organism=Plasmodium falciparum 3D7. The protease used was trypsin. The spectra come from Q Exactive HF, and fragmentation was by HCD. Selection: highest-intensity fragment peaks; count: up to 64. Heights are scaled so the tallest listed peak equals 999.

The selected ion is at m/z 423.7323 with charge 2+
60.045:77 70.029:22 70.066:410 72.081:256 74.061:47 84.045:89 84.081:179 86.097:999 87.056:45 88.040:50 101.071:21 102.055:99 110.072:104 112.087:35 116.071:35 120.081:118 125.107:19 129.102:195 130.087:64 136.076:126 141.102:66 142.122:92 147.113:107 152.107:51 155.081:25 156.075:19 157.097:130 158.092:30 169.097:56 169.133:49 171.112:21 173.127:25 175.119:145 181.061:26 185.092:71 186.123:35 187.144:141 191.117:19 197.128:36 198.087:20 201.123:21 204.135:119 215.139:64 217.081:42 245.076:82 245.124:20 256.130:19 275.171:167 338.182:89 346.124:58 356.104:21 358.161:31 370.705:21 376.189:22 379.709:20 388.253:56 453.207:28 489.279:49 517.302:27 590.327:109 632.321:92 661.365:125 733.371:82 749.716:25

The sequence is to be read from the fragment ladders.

Charge 2+ and m/z 423.7323 put the neutral mass of the precursor at 845.450 Da.

For the y series, read from the C-terminus and start from water plus a proton (19.018):
y1 147.113: +128.095 = K
y2 204.135: +57.022 = G
y3 275.171: +71.036 = A
y4 388.253: +113.082 = L/I
y5 517.302: +129.049 = E
y6 632.321: +115.019 = D
y7 733.371: +101.050 = T
The gap from the last y ion to the whole peptide (MH+) is 113.09, which corresponds to L/I

So the match is LTDEIAGK, and its mass works out to 845.449 Da. Caveat: nothing in these steps tells L from I.

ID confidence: 99%
Fragment assignments: 74.06 (immonium T); 84.05 (immonium E-H2O); 84.08 (immonium K-NH3); 86.10 (immonium L/I); 88.04 (immonium D); 102.06 (immonium E); 129.10 (y1-H2O); 130.09 (y1-NH3); 147.11 (y1); 186.12 (y2-H2O); 187.14 (a2); 197.13 (b2-H2O); 204.14 (y2); 215.14 (b2); 275.17 (y3); 346.12 (internal TDE); 358.16 (internal DEI); 388.25 (y4); 517.30 (y5); 632.32 (y6); 733.37 (y7)